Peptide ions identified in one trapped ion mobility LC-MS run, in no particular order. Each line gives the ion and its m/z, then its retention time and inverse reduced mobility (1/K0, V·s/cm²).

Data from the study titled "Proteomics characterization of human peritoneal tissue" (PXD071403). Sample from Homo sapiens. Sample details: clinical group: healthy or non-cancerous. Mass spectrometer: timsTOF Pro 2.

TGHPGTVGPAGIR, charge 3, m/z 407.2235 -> 1/K0 0.768, RT 31.6 min
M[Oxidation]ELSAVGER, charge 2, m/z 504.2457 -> 1/K0 0.842, RT 38.1 min
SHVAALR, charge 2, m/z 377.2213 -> 1/K0 0.760, RT 27.0 min
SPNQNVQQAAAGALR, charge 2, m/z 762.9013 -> 1/K0 1.013, RT 51.6 min
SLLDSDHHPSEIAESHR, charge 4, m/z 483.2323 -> 1/K0 0.798, RT 41.2 min
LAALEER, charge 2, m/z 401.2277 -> 1/K0 0.777, RT 36.7 min
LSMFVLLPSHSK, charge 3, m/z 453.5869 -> 1/K0 0.782, RT 81.5 min
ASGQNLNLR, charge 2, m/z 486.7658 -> 1/K0 0.829, RT 33.9 min
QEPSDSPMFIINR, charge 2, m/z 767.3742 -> 1/K0 1.026, RT 78.1 min
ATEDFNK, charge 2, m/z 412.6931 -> 1/K0 0.745, RT 24.7 min
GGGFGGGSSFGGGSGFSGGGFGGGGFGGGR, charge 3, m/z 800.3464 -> 1/K0 1.052, RT 82.4 min
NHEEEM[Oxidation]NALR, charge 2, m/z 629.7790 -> 1/K0 0.927, RT 23.5 min
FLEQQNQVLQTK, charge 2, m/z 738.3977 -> 1/K0 1.065, RT 54.4 min
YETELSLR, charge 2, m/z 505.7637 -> 1/K0 0.860, RT 54.4 min
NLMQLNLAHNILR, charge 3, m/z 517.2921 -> 1/K0 0.811, RT 82.4 min
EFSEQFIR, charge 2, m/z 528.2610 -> 1/K0 0.860, RT 65.0 min
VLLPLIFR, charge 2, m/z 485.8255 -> 1/K0 0.860, RT 86.8 min
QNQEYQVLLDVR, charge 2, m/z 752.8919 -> 1/K0 1.043, RT 79.4 min
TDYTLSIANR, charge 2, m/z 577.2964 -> 1/K0 0.898, RT 58.9 min
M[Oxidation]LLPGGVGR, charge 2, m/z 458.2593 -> 1/K0 0.782, RT 50.9 min
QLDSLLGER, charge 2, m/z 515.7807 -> 1/K0 0.848, RT 63.5 min
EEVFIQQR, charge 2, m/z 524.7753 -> 1/K0 0.854, RT 46.2 min
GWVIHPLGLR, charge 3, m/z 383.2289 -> 1/K0 0.792, RT 76.9 min
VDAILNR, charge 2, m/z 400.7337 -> 1/K0 0.747, RT 40.2 min
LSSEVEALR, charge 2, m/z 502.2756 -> 1/K0 0.834, RT 47.5 min
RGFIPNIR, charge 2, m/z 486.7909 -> 1/K0 0.855, RT 53.7 min
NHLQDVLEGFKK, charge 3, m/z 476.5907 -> 1/K0 0.768, RT 70.4 min
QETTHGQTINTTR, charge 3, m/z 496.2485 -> 1/K0 0.841, RT 24.0 min
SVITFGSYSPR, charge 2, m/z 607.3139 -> 1/K0 0.926, RT 69.9 min